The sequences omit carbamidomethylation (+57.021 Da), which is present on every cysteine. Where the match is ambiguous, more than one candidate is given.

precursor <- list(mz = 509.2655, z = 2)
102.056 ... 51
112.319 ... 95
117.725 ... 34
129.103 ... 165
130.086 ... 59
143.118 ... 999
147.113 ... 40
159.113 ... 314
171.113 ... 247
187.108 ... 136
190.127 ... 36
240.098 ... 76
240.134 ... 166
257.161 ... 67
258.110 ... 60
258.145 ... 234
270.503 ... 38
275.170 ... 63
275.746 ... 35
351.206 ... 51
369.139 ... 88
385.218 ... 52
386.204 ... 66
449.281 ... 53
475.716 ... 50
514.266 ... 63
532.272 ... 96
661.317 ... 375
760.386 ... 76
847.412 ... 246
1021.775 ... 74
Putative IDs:
* GLSVEEQQK: 0.99
Theoretical neutral mass: 1016.5138 Da
Error: +2.6 ppm
Cleavages seen: 6 of 8
Source protein: Coenzyme F420:L-glutamate ligase-like domain-containing protein (TPE_2291, S5ZWJ7)
Residues: 328-336
Order not shown by the fragments: G1-L2, E6-Q7
Fragment assignments: 102.06 imm(E), 129.10 y1-H2O+, 130.09 y1-NH3+, 143.12 a2+, 147.11 y1+, 159.11 internal SV-CO, 171.11 b2+, 187.11 internal SV, 240.10 internal EQ-H2O, 240.13 b3-H2O+, 257.16 y2-H2O+, 258.11 internal EQ, 258.15 b3+, 275.17 y2+, 385.22 y3-H2O+, 386.20 y3-NH3+, 514.27 y4-H2O+, 532.27 y4+, 661.32 y5+, 760.39 y6+, 847.41 y7+

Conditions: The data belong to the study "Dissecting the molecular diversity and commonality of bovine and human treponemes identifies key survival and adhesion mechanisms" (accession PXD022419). Recorded for this sample: organism: Treponema pedis; material: cell pellet. The digestion used trypsin. MS instrument: Q Exactive.